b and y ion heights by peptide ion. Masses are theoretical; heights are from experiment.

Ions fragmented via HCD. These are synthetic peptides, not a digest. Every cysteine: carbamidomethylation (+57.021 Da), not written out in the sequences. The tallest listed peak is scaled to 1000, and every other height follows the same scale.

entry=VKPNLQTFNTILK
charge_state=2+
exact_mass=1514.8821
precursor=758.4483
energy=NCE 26
peak_mz & I & Ion \\
147.113 & 40 & y1+ \\
228.171 & 100 & b2+ \\
260.197 & 50 & y2+ \\
572.311 & 20 & b10++ \\
588.372 & 10 & y5+ \\
644.867 & 1000 & y11++ \\
708.914 & 110 & y12++ \\
735.440 & 30 & y6+ \\
836.488 & 80 & y7+ \\
964.546 & 90 & y8+ \\
1077.630 & 70 & y9+ \\
1143.616 & 20 & b10+ \\
1191.673 & 40 & y10+ \\
1256.700 & 20 & b11+ \\
1288.726 & 330 & y11+ \\
1369.784 & 10 & b12+ \\

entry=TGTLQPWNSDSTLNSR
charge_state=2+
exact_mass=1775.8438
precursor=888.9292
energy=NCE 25
peak_mz & I & Ion \\
260.124 & 120 & b3+ \\
262.151 & 20 & y2+ \\
373.208 & 90 & b4+ \\
376.194 & 30 & y3+ \\
489.278 & 20 & y4+ \\
501.267 & 270 & b5+ \\
590.326 & 10 & y5+ \\
598.320 & 10 & b6+ \\
638.799 & 130 & y11++ \\
677.358 & 40 & y6+ \\
702.829 & 70 & y12++ \\
759.371 & 10 & y13++ \\
784.399 & 20 & b7+ \\
792.385 & 30 & y7+ \\
879.417 & 70 & y8+ \\
898.442 & 10 & b8+ \\
993.460 & 60 & y9+ \\
1179.539 & 40 & y10+ \\
1276.592 & 1000 & y11+ \\
1404.650 & 70 & y12+ \\

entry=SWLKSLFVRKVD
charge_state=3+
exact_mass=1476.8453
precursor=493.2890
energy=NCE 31
peak_mz & I & Ion \\
134.045 & 140 & y1+ \\
233.113 & 370 & y2+ \\
274.119 & 680 & b2+ \\
382.227 & 70 & y6++ \\
387.203 & 40 & b3+ \\
438.769 & 40 & y7++ \\
482.285 & 230 & y8++ \\
517.309 & 90 & y4+ \\
546.332 & 700 & y9++ \\
602.874 & 1000 & y10++ \\
616.378 & 190 & y5+ \\
623.377 & 90 & b10++ \\
672.911 & 60 & b11++ \\
715.414 & 40 & b6+ \\
763.446 & 260 & y6+ \\
876.530 & 130 & y7+ \\
963.562 & 730 & y8+ \\

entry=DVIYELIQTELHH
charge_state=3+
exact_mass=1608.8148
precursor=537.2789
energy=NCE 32
peak_mz & I & Ion \\
136.078 & 500 & Y immonium \\
156.077 & 390 & y1+ \\
215.103 & 1000 & b2+ \\
328.187 & 210 & b3+ \\
382.688 & 70 & y6++ \\
439.230 & 100 & y7++ \\
495.772 & 130 & y8++ \\
535.262 & 200 & y4+ \\
560.293 & 140 & y9++ \\
620.293 & 130 & b5+ \\
636.310 & 720 & y5+ \\
641.825 & 270 & y10++ \\
698.367 & 130 & y11++ \\
733.377 & 60 & b6+ \\
764.369 & 740 & y6+ \\
877.453 & 640 & y7+ \\
990.537 & 430 & y8+ \\
1119.579 & 320 & y9+ \\
1282.643 & 50 & y10+ \\

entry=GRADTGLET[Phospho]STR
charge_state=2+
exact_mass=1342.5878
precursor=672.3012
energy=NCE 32
peak_mz & I & Ion \\
175.119 & 370 & y1+ \\
214.130 & 230 & b2+ \\
276.167 & 130 & y2+ \\
285.167 & 50 & b3+ \\
363.199 & 680 & y3+ \\
400.194 & 1000 & b4+ \\
501.242 & 120 & b5+ \\
558.263 & 90 & b6+ \\
671.347 & 250 & b7+ \\
800.390 & 530 & b8+ \\
843.361 & 110 & y7+ \\
944.408 & 180 & y8+ \\

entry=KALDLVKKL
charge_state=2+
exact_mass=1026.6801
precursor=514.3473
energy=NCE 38
peak_mz & I & Ion \\
132.102 & 300 & y1+ \\
200.139 & 250 & b2+ \\
260.197 & 1000 & y2+ \\
313.223 & 250 & b3+ \\
388.292 & 650 & y3+ \\
428.250 & 350 & b4+ \\
487.360 & 150 & y4+ \\
541.334 & 300 & b5+ \\
600.444 & 150 & y5+ \\
640.403 & 450 & b6+ \\
715.471 & 250 & y6+ \\
768.498 & 250 & b7+ \\
828.555 & 250 & y7+ \\
899.592 & 250 & y8+ \\

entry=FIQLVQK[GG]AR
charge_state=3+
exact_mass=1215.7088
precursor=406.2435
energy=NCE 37
peak_mz & I & Ion \\
175.119 & 670 & y1+ \\
246.156 & 490 & y2+ \\
261.160 & 300 & b2+ \\
389.218 & 550 & b3+ \\
488.294 & 660 & y3+ \\
502.302 & 100 & b4+ \\
601.371 & 50 & b5+ \\
616.353 & 1000 & y4+ \\
715.421 & 590 & y5+ \\
828.505 & 250 & y6+ \\